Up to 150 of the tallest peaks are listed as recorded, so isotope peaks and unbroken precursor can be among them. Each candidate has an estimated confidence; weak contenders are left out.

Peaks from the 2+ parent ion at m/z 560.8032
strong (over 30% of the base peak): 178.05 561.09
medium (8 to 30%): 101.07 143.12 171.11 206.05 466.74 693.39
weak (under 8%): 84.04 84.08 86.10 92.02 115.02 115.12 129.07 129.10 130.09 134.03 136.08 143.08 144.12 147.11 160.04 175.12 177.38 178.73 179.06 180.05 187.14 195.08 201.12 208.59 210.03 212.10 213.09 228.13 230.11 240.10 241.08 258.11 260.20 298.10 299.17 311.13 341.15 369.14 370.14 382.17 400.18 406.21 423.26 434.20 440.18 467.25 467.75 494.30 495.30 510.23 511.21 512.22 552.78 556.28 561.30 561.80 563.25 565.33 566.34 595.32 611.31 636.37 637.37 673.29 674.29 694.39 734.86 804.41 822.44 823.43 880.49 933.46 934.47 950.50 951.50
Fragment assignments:
- 147.11: y(1) +K
- 260.20: y(2) +L
- 423.26: y(3) +Y
- 494.30: y(4) +A
- 565.33: y(5) +A
- 636.37: y(6) +A
- 693.39: y(7) +G
- 822.44: y(8) +E
- 950.50: y(9) +Q
- 171.11: b(2) +AV
- 299.17: b(3) +Q
- 129.10: y(1)-H2O
- 130.09: y(1)-NH3
- 933.46: y(9)-NH3
- 466.74: y(9)-H2O^2
- 143.12: a(2)
- 240.10: internal-EGA-H2O
- 258.11: internal-EGA
- 84.04: imm(E-H2O)
- 84.08: imm(K-NH3)
- 86.10: imm(L/I)
- 101.07: imm(Q)
- 136.08: imm(Y)
- 144.12: a(2) M+1
- 467.25: y(9)-H2O^2 M+1
- 467.75: y(9)-H2O^2 M+2
- 495.30: y(4) M+1
- 566.34: y(5) M+1
- 637.37: y(6) M+1
- 694.39: y(7) M+1
- 823.43: y(8) M+1
- 934.47: y(9)-NH3 M+1
- 951.50: y(9) M+1
ID: AVQEGAAAYLK - 99%
PTMs: none; Calculated monoisotopic mass: 1119.5924 Da; Error: -0.5 ppm; Matched intensity: 45%; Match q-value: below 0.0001; Organism: Amycolatopsis mediterranei

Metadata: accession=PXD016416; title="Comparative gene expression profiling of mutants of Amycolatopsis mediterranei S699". Species sampled: Amycolatopsis mediterranei S699. Digestion: trypsin. Analysis was carried out on Q Exactive.